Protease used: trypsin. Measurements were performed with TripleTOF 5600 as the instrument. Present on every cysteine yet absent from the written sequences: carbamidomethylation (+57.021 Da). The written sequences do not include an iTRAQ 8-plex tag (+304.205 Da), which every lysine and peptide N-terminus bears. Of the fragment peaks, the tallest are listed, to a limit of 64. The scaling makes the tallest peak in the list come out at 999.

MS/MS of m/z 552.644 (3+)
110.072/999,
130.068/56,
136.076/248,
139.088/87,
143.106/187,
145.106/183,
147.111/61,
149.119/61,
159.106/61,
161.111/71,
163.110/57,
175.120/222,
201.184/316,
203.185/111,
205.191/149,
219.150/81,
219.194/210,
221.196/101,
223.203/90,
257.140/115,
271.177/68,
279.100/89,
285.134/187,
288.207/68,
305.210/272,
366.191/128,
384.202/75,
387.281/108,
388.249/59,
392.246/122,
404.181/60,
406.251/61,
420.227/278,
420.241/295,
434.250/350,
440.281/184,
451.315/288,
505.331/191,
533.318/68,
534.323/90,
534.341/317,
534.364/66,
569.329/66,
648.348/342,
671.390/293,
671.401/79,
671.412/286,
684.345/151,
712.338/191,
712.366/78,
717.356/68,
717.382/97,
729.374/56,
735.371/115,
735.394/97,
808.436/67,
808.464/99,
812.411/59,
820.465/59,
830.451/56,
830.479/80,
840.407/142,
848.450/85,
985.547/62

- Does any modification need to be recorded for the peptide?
  None.

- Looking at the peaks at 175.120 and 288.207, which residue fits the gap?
  The residue matching the gap of 113.087 is leucine or isoleucine (L/I), residue mass 113.084.

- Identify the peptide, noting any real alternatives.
  DLDSLHHFVLR (0.99)

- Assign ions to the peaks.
  imm. H: 110.072
y1: 175.120
y2-NH3: 271.177
y2: 288.207
internal HFV: 384.202
a1: 392.246
b1: 420.241
a2: 505.331
b2: 533.318
y4: 534.341
b3: 648.348
y5: 671.401
b4-H2O: 717.382
b4: 735.394
y6: 808.464
b5-H2O: 830.451
b5: 848.450

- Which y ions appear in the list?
  y1, y2, y4, y5 and y6.

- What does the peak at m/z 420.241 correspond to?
  Ion: b1. m/z: 420.241. Corresponds to the first residue (D), charge 1+.

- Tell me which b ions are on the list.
  b1, b2, b3, b4 and b5.

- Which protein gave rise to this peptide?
  protein disulfide-isomerase (TXNDC5, A0ABI7XHH0), residues 418 to 428.